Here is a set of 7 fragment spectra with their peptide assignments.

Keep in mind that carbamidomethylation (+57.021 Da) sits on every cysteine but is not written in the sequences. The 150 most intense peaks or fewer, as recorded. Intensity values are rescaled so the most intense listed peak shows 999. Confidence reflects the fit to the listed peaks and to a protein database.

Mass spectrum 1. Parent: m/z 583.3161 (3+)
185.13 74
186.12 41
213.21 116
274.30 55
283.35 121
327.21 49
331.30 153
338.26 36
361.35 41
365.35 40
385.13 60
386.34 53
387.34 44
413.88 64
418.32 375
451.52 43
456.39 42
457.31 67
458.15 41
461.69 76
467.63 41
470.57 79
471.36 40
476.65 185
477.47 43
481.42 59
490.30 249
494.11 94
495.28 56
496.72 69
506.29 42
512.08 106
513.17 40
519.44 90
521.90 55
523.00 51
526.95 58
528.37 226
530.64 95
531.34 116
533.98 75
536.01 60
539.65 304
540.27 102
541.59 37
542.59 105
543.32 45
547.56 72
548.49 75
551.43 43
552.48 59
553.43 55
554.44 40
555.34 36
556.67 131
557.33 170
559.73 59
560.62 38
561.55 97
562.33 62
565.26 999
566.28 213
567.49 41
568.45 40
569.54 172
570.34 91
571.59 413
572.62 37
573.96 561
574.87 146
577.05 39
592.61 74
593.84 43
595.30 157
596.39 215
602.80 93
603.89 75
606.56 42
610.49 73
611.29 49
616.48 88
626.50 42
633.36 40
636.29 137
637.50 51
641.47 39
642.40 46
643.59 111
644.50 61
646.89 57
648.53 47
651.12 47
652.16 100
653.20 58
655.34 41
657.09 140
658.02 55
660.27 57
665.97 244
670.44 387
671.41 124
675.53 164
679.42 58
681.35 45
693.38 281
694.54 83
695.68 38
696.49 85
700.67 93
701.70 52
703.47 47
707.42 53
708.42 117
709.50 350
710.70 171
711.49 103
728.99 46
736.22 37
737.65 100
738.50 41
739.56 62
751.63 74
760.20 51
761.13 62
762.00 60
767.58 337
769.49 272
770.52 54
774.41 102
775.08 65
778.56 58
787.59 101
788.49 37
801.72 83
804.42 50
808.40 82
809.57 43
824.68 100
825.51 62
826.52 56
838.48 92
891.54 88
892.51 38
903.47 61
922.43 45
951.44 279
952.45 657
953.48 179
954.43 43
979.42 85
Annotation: {"274.30": "y2 +VR", "331.30": "y3 +G", "418.32": "y4 +S", "565.26": "y5 +F", "283.35": "y5++", "636.29": "y6 +A", "693.38": "y7 +G", "808.40": "y8 +D", "922.43": "y9 +N", "979.42": "y10 +G", "490.30": "y10++", "539.65": "y11++ +V", "596.39": "y12++ +I", "557.33": "b5", "670.44": "b6 +I", "769.49": "b7 +V", "528.37": "b10++ +GND", "665.97": "b13++ +GAF", "709.50": "b14++ +S", "787.59": "b16++ +GV", "519.44": "b10-H2O++", "566.28": "y5 M+1", "671.41": "b6 M+1", "694.54": "y7 M+1", "770.52": "b7 M+1", "809.57": "y8 M+1"}
Peptide: KTVDLIVGNDGAFSGVR (secure)

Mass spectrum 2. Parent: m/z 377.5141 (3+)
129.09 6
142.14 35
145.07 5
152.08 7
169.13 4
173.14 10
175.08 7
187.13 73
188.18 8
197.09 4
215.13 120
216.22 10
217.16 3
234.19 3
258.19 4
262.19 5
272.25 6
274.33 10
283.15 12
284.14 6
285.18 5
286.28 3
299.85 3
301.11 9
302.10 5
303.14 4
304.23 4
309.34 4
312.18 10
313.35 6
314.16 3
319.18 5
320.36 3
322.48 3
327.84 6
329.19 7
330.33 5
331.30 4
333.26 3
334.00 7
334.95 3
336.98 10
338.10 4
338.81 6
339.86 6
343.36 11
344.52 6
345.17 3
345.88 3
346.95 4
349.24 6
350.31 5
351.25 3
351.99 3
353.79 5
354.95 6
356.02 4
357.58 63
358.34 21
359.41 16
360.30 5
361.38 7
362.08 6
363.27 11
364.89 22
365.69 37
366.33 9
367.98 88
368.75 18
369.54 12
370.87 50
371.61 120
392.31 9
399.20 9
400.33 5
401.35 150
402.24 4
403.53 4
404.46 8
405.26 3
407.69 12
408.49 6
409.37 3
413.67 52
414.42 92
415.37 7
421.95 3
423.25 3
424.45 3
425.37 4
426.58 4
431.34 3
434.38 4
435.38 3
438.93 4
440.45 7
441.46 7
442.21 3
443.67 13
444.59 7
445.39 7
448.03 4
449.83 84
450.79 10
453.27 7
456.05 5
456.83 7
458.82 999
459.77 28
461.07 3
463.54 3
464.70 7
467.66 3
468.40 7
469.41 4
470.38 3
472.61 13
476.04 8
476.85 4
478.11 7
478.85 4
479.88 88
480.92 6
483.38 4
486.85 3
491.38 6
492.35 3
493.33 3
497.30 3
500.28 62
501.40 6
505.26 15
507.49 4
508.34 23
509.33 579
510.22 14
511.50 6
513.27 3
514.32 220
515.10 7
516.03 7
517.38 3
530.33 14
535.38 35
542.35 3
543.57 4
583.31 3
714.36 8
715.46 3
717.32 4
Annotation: {"401.35": "y7++", "458.82": "y8++ +D", "509.33": "y9++ +T", "215.13": "b2 +IT", "514.32": "b5 +DSP", "449.83": "y8-H2O++", "500.28": "y9-H2O++", "187.13": "a2", "371.61": "precursor-H2O+++"}
Peptide: ITDSPSMHSR (secure)

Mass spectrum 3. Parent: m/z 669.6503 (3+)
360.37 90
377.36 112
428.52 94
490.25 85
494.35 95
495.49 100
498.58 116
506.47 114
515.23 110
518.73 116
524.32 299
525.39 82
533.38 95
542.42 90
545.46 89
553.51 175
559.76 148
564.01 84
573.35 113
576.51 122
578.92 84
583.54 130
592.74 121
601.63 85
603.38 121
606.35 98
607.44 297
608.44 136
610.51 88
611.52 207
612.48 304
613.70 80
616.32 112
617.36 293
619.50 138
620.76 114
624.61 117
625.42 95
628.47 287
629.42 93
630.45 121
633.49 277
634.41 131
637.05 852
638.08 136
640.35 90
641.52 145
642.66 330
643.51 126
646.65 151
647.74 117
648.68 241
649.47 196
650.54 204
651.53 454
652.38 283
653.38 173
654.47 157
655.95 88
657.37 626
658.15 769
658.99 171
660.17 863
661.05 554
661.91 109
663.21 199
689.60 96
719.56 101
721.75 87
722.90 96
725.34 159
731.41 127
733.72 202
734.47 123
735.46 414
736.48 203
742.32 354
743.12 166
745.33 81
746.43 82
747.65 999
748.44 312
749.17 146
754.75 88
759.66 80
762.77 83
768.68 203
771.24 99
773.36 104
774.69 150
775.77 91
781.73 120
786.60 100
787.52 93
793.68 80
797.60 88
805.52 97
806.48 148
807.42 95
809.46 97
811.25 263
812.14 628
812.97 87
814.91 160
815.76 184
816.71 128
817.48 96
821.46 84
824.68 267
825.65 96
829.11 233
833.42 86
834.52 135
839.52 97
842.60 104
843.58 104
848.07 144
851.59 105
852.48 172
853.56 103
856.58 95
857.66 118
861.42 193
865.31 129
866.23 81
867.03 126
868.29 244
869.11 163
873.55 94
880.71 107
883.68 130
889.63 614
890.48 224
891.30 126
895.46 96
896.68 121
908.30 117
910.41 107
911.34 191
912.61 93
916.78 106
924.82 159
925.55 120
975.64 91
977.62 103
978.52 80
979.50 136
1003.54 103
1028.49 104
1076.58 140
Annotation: {"377.36": "y3 +TTR", "524.32": "y4 +F", "1028.49": "y9", "637.05": "y11++ +PF", "735.46": "b6", "979.50": "b8 +PF", "633.49": "b11++ +GDN", "742.32": "y6 or b13++", "525.39": "y4 M+1", "736.48": "b6 M+1"}
Peptide: IQNHELPFGDNAM[Oxidation]FTTR (secure)

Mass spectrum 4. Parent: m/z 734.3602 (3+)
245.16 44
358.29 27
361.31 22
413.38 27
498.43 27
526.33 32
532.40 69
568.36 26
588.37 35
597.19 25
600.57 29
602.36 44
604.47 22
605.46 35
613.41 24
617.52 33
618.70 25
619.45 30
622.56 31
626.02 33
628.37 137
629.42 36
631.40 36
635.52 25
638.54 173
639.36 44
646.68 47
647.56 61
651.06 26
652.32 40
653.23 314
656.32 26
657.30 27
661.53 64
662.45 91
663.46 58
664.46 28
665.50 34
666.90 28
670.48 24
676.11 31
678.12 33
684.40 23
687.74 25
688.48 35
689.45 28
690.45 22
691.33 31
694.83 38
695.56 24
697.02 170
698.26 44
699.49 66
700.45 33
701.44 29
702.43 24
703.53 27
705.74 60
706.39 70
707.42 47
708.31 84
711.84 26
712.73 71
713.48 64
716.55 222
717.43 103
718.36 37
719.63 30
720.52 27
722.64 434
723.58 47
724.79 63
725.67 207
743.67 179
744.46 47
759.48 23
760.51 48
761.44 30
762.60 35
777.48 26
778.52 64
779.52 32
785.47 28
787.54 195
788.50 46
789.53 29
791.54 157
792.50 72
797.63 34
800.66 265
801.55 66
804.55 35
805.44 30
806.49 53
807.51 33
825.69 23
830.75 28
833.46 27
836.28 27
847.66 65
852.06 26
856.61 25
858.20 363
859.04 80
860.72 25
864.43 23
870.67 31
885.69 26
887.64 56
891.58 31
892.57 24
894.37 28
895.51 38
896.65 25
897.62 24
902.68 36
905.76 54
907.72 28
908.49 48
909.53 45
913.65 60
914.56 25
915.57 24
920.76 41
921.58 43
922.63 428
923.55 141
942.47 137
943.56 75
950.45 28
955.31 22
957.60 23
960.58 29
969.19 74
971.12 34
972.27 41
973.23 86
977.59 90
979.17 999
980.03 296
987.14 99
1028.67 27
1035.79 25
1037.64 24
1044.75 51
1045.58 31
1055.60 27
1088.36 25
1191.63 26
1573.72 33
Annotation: {"688.48": "y5", "638.54": "y10++", "743.67": "y12++ +PI", "800.66": "y13++ +N", "858.20": "y14++ +D", "922.63": "y15++ +E", "979.17": "y16++ +L", "653.23": "y16+++", "697.02": "y17+++ +M", "245.16": "b2 +LM", "358.29": "b3 +L", "602.36": "b5 +ED", "716.55": "b6 +N", "791.54": "y13-H2O++", "717.43": "b6 M+1"}
Peptide: LMLEDNPIPDEMDIPFRR (secure)

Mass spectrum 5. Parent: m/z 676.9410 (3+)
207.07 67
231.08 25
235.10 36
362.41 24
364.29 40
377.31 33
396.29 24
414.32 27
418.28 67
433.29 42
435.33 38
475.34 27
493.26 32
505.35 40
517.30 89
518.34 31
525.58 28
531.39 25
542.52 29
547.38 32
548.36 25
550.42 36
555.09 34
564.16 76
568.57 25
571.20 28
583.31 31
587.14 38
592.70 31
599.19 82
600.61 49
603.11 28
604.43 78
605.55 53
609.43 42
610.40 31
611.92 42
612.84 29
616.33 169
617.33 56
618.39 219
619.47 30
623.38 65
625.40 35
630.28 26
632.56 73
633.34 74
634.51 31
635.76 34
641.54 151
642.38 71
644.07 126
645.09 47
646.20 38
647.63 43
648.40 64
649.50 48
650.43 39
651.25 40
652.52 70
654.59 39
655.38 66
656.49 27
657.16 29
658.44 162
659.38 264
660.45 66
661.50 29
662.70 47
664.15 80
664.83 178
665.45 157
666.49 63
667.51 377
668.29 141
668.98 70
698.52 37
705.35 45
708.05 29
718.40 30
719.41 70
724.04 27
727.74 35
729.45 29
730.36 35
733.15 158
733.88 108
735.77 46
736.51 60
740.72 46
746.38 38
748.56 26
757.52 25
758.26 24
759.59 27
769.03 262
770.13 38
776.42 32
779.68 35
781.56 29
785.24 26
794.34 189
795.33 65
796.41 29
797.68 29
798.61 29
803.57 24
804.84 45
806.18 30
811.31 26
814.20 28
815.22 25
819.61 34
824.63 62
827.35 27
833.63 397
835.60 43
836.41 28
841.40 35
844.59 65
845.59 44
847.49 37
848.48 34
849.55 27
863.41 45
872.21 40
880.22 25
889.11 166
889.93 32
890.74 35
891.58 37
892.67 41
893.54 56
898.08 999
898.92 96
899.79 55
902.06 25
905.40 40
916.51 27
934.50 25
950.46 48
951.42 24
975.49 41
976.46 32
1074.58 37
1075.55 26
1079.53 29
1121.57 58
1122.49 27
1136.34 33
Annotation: {"435.33": "y3 +MER", "665.45": "y5 +DD", "733.15": "y12++", "769.03": "y13++ +A", "833.63": "y14++ +E", "898.08": "y15++ +E", "599.19": "y15+++", "235.10": "b2 +SF", "493.26": "b4 +EE", "889.11": "y15-H2O++", "618.39": "y10++ or b11++", "794.34": "y6 or b7", "666.49": "y5 M+1"}
Peptide: SFEEADDREGVEDDMER (secure)

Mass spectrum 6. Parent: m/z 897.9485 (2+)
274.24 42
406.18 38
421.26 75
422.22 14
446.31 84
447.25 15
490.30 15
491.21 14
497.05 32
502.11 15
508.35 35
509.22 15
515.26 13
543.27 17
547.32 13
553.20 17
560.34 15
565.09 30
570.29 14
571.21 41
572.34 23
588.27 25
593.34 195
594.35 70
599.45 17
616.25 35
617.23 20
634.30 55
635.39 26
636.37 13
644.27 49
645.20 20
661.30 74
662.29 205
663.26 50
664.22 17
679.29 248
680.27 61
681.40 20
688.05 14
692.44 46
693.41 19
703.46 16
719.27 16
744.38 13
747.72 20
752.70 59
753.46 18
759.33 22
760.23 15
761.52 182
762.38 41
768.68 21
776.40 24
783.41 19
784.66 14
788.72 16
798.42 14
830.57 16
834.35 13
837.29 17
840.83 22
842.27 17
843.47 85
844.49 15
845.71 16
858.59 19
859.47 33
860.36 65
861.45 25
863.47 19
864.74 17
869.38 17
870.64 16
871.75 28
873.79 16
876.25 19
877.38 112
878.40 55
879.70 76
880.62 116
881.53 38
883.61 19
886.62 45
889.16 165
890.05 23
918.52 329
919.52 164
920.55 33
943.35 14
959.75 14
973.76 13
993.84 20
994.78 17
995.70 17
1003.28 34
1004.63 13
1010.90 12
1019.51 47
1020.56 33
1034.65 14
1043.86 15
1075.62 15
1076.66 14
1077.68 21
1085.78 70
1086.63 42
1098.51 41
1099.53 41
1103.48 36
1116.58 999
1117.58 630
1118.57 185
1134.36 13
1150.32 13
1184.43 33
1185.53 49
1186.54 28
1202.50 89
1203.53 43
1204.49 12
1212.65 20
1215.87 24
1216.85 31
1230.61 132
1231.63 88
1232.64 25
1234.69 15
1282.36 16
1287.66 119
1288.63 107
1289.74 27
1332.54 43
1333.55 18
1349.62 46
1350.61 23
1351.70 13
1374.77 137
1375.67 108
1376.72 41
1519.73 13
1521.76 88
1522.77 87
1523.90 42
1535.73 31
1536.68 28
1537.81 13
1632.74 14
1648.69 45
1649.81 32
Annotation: {"446.31": "y3 +WLK", "593.34": "y4 +F", "692.44": "y5 +V", "918.52": "y7 +PE", "1019.51": "y8 +T", "1116.58": "y9 +P", "1230.61": "y10 +N", "1287.66": "y11 +G", "1374.77": "y12 +S", "1521.76": "y13 +F", "761.52": "y13++", "274.24": "b2 +CI", "421.26": "b3 +F", "508.35": "b4 +S", "679.29": "b6 +GN", "776.40": "b7 +P", "877.38": "b8 +T", "1103.48": "b10 +PE", "1202.50": "b11 +V", "1349.62": "b12 +F", "1535.73": "b13 +W", "1648.69": "b14 +L", "1098.51": "y9-H2O", "661.30": "b6-H2O", "662.29": "b6-NH3", "759.33": "b7-NH3", "859.47": "b8-H2O", "860.36": "b8-NH3", "1185.53": "b11-NH3", "1332.54": "b12-NH3", "889.16": "precursor-H2O++", "422.22": "b3 M+1", "447.25": "y3 M+1", "509.22": "b4 M+1", "594.35": "y4 M+1", "663.26": "b6-NH3 M+1", "680.27": "b6 M+1", "693.41": "y5 M+1", "861.45": "b8-NH3 M+1", "878.40": "b8 M+1", "919.52": "y7 M+1", "1020.56": "y8 M+1", "1117.58": "y9 M+1", "1186.54": "b11-NH3 M+1", "1203.53": "b11 M+1", "1231.63": "y10 M+1", "1288.63": "y11 M+1", "1333.55": "b12-NH3 M+1", "1350.61": "b12 M+1", "1375.67": "y12 M+1", "1522.77": "y13 M+1", "1536.68": "b13 M+1", "1649.81": "b14 M+1"}
Peptide: CIFSGNPTPEVFWLK (secure)

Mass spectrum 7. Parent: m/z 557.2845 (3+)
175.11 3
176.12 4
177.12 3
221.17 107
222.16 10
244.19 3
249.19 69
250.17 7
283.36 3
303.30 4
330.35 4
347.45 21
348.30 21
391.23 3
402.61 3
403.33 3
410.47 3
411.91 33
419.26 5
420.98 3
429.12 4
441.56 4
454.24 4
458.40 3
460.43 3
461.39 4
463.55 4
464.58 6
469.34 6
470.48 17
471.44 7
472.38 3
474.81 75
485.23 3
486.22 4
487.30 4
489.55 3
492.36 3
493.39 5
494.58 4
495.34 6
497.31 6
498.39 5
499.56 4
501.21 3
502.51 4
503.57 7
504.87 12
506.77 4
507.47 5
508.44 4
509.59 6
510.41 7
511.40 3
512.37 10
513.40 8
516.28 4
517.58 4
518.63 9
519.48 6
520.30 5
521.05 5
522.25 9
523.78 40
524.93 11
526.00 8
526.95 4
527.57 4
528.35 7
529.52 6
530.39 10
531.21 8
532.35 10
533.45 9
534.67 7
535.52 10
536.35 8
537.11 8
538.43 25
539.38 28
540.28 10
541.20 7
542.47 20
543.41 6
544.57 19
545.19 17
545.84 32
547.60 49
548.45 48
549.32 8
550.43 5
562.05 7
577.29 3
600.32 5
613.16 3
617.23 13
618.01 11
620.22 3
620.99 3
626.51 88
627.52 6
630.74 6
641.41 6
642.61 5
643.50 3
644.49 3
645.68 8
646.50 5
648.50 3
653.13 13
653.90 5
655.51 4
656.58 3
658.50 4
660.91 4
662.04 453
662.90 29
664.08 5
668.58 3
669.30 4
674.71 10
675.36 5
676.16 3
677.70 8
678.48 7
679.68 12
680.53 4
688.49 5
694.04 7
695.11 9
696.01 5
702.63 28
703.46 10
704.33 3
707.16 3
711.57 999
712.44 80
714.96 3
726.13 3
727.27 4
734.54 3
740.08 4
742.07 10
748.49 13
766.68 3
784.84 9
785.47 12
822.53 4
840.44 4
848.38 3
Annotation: {"347.45": "y5++", "626.51": "y10++", "662.04": "y11++ +A", "711.57": "y12++ +V", "474.81": "y12+++", "523.78": "y13+++ +F", "249.19": "b2 +TF", "702.63": "y12-H2O++", "221.17": "a2"}
Peptide: TFVAENADEKPHRR (secure)

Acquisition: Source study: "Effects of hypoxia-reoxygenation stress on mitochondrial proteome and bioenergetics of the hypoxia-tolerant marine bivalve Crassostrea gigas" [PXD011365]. The biological material was derived from Magallana gigas. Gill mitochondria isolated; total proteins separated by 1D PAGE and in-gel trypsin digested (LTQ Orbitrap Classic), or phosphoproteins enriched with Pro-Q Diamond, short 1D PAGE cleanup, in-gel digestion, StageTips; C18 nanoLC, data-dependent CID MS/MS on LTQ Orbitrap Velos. Protease for the digest: trypsin. MS2 resolution: low (0.5 m/z tolerance).